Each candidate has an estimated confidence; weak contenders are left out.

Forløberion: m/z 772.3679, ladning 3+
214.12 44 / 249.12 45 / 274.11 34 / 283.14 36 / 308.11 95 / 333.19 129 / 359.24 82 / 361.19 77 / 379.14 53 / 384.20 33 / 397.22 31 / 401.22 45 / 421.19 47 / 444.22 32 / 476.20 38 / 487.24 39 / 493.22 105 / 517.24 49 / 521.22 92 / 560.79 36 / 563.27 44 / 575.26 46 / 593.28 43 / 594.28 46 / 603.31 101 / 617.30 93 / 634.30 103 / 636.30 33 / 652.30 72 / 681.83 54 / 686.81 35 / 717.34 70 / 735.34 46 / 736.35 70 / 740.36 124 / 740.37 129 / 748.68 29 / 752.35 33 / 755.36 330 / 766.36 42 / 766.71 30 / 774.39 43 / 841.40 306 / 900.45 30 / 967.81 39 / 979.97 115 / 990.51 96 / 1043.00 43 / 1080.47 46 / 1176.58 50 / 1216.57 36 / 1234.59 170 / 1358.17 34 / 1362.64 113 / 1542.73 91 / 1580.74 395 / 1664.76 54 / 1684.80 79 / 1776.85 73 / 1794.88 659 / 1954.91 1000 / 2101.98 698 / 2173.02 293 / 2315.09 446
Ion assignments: 359.24: y3 +LAR, 603.31: y5 +ED, 740.37: y6 +H, 990.51: y8 +LH, 1176.58: y10 +GE, 617.30: y11^2 +G, 1362.64: y12 +E, 681.83: y12^2, 755.36: y13^2 +F, 1580.74: y14 +A, 841.40: y15^2 +T, 1794.88: y16 +L, 1954.91: y17 +C[Carbamidomethyl], 2101.98: y18 +F, 2173.02: y19 +A, 214.12: b3 +AAA, 361.19: b4 +F, 521.22: b5 +C[Carbamidomethyl], 634.30: b6 +L, 735.34: b7 +T, 1216.57: y11-NH3, 1664.76: y15-NH3, 1776.85: y16-H2O, 717.34: b7-H2O, 333.19: a4, 493.22: a5, 766.36: precursor-H2O^3, 2315.09: precursor, 308.11: int. FC[Carbamidomethyl], 379.14: int. AFC[Carbamidomethyl], 421.19: int. FC[Carbamidomethyl]L
Top hit: AAAFC[Carbamidomethyl]LTAFEGGELHHEDLAR
Posterior probability: 99%
Mods: carbamidomethylation on C5
Elemental formula: C101H151N29O32S
Matched intensity: 78%
Bonds covered: 14 of 20
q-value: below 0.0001
Order taken from the database: G12-E13, L14-H15, E17-D18, L19-R21

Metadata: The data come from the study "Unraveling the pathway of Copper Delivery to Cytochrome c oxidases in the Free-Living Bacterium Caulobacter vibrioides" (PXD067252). Sampled organism(s): Caulobacter vibrioides NA1000. Experimental condition: strain: NA1000; material: whole cells. The protease here was trypsin. Measurements were performed with timsTOF Pro as the instrument.